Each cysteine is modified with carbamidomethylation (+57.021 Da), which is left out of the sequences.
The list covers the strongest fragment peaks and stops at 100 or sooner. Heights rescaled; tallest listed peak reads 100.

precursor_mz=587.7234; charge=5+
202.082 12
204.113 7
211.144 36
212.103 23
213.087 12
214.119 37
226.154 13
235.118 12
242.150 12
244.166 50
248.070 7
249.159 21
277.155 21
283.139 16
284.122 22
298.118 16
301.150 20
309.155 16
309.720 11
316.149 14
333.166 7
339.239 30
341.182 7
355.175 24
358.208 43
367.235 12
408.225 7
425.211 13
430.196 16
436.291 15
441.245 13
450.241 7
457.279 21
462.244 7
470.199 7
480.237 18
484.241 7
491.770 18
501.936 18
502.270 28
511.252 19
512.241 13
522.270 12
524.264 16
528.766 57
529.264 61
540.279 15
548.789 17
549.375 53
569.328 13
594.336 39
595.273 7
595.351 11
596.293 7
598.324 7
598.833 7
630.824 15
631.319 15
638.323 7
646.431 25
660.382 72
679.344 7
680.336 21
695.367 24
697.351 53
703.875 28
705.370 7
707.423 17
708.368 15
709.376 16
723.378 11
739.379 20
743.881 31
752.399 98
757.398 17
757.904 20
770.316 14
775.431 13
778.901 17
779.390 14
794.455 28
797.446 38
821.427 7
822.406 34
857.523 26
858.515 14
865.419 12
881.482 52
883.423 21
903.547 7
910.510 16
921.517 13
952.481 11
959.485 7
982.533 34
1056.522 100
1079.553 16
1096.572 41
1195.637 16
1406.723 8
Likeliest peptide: VNSLDPAWPIKPLPPNVNTSSIHVNPK
Reliability: confident
Modifications: none
Formula: C134H212N36O38
Calculated monoisotopic mass: 2933.5763 Da
Share of listed intensity explained: 60%
Bond coverage: 18 of 26
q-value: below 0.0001
From protein: Pre-mRNA cleavage complex 2 protein Pcf11 (PCF11, O94913)
Protein positions: 138-164
Species: Homo sapiens
Observed mass: 2933.581 Da
Residues whose order the peaks leave open: V1-N2, L4-D5, P6-A7, P9-I10, K11-L13, P15-N16, P26-K27
Explained peaks: y2 (244.17) | y3 (358.21) | y4 (457.28) | y5 (594.34) | y6 (707.42) | y7 (794.46) | y8 (881.48) | y8^2+ (441.25) | y9 (982.53) | y9^2+ (491.77) | y10 (1096.57) | y10^2+ (548.79) | y11 (1195.64) | y11^2+ (598.32) | y13 (1406.72) | y13^2+ (703.88) | y14^2+ (752.40) | y14^3+ (501.94) | y17^2+ (921.52) | b2 (214.12) | b3 (301.15) | b5 (529.26) | b7 (697.35) | b8 (883.42) | y2-H2O (226.15) | y3-NH3 (341.18) | y10-NH3 (1079.55) | y10-NH3^2+ (540.28) | y13-NH3^2+ (695.37) | y14-NH3^2+ (743.88) | b3-H2O (283.14) | b3-NH3 (284.12) | b5-H2O (511.25) | b5-NH3 (512.24) | b7-H2O (679.34) | b8-H2O (865.42) | int(NS) (202.08) | int(PI) (211.14) | int(PN) (212.10) | int(DP) (213.09) | int(PPN) (309.16) | int(SLD) (316.15) | int(PIK) (339.24) | int(PAW) (355.18) | int(PPNV) (408.23) | int(PNVN) (425.21) | int(NSLD) (430.20) | int(PIKP) (436.29) | int(PPNVN) (522.27) | int(PIKPL) (549.38) | int(PIKPLP) (646.43) | y14^3+ 13C (502.27)

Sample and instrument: The sample analysed here came from Homo sapiens. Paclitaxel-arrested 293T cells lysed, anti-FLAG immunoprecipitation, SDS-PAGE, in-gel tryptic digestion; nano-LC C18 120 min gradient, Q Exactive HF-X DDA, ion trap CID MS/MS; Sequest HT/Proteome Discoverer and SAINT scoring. Sample details: strain: HEK293T; material: cells; treatment: paclitaxel (mitotic arrest); time: mitosis; medium: DMEM with 10% fetal bovine serum; extract: anti-FLAG immunoprecipitation, in-gel digest. Protein digestion was performed with trypsin. Precursors were fragmented using HCD.